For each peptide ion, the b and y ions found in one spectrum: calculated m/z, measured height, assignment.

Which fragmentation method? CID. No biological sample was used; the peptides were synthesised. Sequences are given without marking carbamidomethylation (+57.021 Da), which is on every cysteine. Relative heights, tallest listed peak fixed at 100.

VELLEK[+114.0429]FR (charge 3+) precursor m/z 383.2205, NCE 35
175.1190 (Intensität 5) [y1]
229.1183 (Intensität 45) [b2]
282.6663 (Intensität 14) [y3²⁺]
322.1874 (Intensität 28) [y2]
342.2024 (Intensität 11) [b3]
347.1876 (Intensität 11) [y4²⁺]
403.7296 (Intensität 33) [y5²⁺]
413.7371 (Intensität 4) [b6²⁺]
455.2864 (Intensität 7) [b4]
460.2716 (Intensität 100) [y6²⁺]
487.2713 (Intensität 2) [b7²⁺]
524.7929 (Intensität 15) [y7²⁺]
564.3253 (Intensität 13) [y3]
584.3290 (Intensität 4) [b5]
693.3679 (Intensität 19) [y4]
806.4519 (Intensität 2) [y5]

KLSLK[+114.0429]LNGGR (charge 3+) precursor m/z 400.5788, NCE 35
175.1190 (Intensität 11) [y1]
202.1060 (Intensität 7) [y4²⁺]
232.1404 (Intensität 10) [y2]
242.1863 (Intensität 20) [b2]
258.6481 (Intensität 13) [y5²⁺]
289.1619 (Intensität 100) [y3]
329.2183 (Intensität 29) [b3]
342.7238 (Intensität 82) [b5²⁺]
379.7170 (Intensität 49) [y6²⁺]
399.2658 (Intensität 1) [b6²⁺]
403.2048 (Intensität 5) [y4]
436.2591 (Intensität 20) [y7²⁺]
442.3024 (Intensität 61) [b4]
456.2873 (Intensität 47) [b7²⁺]
479.7751 (Intensität 29) [y8²⁺]
484.7980 (Intensität 7) [b8²⁺]
513.3087 (Intensität 2) [b9²⁺]
516.2889 (Intensität 83) [y5]
536.3171 (Intensität 63) [y9²⁺]
684.4403 (Intensität 22) [b5]
758.4268 (Intensität 2) [y6]
797.5244 (Intensität 7) [b6]

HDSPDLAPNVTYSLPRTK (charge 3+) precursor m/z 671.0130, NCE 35
248.1605 (Intensität 1) [y2]
253.0931 (Intensität 23) [b2]
340.1252 (Intensität 9) [b3]
351.2189 (Intensität 3) [y6²⁺]
368.6667 (Intensität 2) [b7²⁺]
404.2616 (Intensität 1) [y3]
417.1931 (Intensität 7) [b8²⁺]
432.7505 (Intensität 4) [y7²⁺]
437.1779 (Intensität 2) [b4]
474.2145 (Intensität 3) [b9²⁺]
483.2744 (Intensität 14) [y8²⁺]
501.3144 (Intensität 54) [y4]
523.7487 (Intensität 20) [b10²⁺]
532.8086 (Intensität 6) [y9²⁺]
552.2049 (Intensität 9) [b5]
574.2725 (Intensität 18) [b11²⁺]
614.3984 (Intensität 17) [y5]
638.3564 (Intensität 44) [y11²⁺]
655.8042 (Intensität 4) [b12²⁺]
665.2889 (Intensität 10) [b6]
699.3203 (Intensität 4) [b13²⁺]
701.4304 (Intensität 41) [y6]
730.4170 (Intensität 24) [y13²⁺]
736.3260 (Intensität 78) [b7]
755.8622 (Intensität 2) [b14²⁺]
787.9305 (Intensität 3) [y14²⁺]
836.4568 (Intensität 63) [y15²⁺]
864.4938 (Intensität 36) [y7]
879.9729 (Intensität 100) [y16²⁺]
882.4392 (Intensität 3) [b16²⁺]
932.9630 (Intensität 3) [b17²⁺]
937.4863 (Intensität 40) [y17²⁺]
947.4218 (Intensität 15) [b9]
965.5414 (Intensität 40) [y8]
1046.4901 (Intensität 10) [b10]
1064.6099 (Intensität 4) [y9]
1147.5378 (Intensität 5) [b11]
1178.6528 (Intensität 3) [y10]
1275.7056 (Intensität 11) [y11]
1346.7427 (Intensität 1) [y12]

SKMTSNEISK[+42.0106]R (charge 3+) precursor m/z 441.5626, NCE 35
175.1190 (Intensität 1) [y1]
216.1343 (Intensität 7) [b2]
273.1739 (Intensität 9) [y4²⁺]
325.1523 (Intensität 2) [b6²⁺]
337.6952 (Intensität 2) [y5²⁺]
345.2245 (Intensität 4) [y2]
389.6736 (Intensität 17) [b7²⁺]
394.7167 (Intensität 2) [y6²⁺]
432.2565 (Intensität 100) [y3]
448.2224 (Intensität 2) [b4]
488.7565 (Intensität 1) [y8²⁺]
489.7317 (Intensität 2) [b9²⁺]
535.2545 (Intensität 2) [b5]
545.3406 (Intensität 22) [y4]
554.2768 (Intensität 4) [y9²⁺]
574.7844 (Intensität 1) [b10²⁺]
649.2974 (Intensität 2) [b6]
674.3832 (Intensität 3) [y5]
778.3400 (Intensität 14) [b7]
891.4241 (Intensität 1) [b8]

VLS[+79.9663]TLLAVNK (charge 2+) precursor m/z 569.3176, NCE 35
213.1598 (Intensität 8) [b2]
261.1557 (Intensität 21) [y2]
360.2242 (Intensität 12) [y3]
380.1581 (Intensität 6) [b3]
431.2613 (Intensität 26) [y4]
463.2414 (Intensität 6) [y8²⁺]
481.2058 (Intensität 3) [b4]
519.7834 (Intensität 100) [y9²⁺]
544.3453 (Intensität 29) [y5]
594.2899 (Intensität 4) [b5]
657.4294 (Intensität 7) [y6]
707.3739 (Intensität 3) [b6]
758.4771 (Intensität 7) [y7]
778.4110 (Intensität 3) [b7]
877.4794 (Intensität 64) [b8]
925.4754 (Intensität 26) [y8]
991.5224 (Intensität 6) [b9]